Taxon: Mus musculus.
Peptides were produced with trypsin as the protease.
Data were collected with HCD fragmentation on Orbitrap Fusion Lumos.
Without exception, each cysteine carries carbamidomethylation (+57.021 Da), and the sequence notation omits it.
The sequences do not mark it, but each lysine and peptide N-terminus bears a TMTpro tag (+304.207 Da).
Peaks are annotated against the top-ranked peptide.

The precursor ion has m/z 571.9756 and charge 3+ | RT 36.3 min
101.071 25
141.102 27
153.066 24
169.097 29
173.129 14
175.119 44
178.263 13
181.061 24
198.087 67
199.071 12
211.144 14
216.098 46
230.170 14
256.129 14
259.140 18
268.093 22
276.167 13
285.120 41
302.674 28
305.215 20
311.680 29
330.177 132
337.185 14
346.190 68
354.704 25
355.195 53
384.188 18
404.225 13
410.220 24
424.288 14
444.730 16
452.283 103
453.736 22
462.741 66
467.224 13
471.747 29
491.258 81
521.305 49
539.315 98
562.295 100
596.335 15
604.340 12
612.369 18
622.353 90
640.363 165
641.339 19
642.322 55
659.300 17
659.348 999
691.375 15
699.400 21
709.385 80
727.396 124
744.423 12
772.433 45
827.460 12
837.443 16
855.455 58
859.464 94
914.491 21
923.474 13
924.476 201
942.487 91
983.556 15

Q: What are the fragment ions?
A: y1 +R 175.119 | y2 +T 276.167 | y3 +Q 404.225 | y4 +S 491.258 | y5 +A 562.295 | y6 +P 659.348 | y6²⁺ 330.177 | y7 +L 772.433 | y8 +S 859.464 | b1 +F 452.283 | b2 +S 539.315 | b3 +T 640.363 | b4 +S 727.396 | b5 +Q 855.455 | b6 +S 942.487 | y2-NH3 259.140 | y6-H2O 641.339 | y6-NH3 642.322 | b2-H2O 521.305 | b3-H2O 622.353 | b4-H2O 709.385 | b5-H2O 837.443 | b6-H2O 924.476 | a1 424.288 | a3 612.369 | a4 699.400 | a5 827.460 | a6 914.491 | int PA-CO 141.102 | int PA 169.097 | int SQ-H2O 198.087 | int LP 211.144 | int SQ 216.098 | int PAS 256.129 | int PASQ 384.188 | imm. Q 101.071 | intact tag 305.215

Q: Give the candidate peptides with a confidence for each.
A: FSTSQSLPASQTR
Assignment confidence: high, 99%

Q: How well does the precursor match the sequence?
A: Calc. m/z 571.9745, error +1.8 ppm.

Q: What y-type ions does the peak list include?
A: y1, y2, y3, y4, y5, y6, y7 and y8.

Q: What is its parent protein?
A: Murinoglobulin-1 (Mug1, P28665), residues 564 to 576.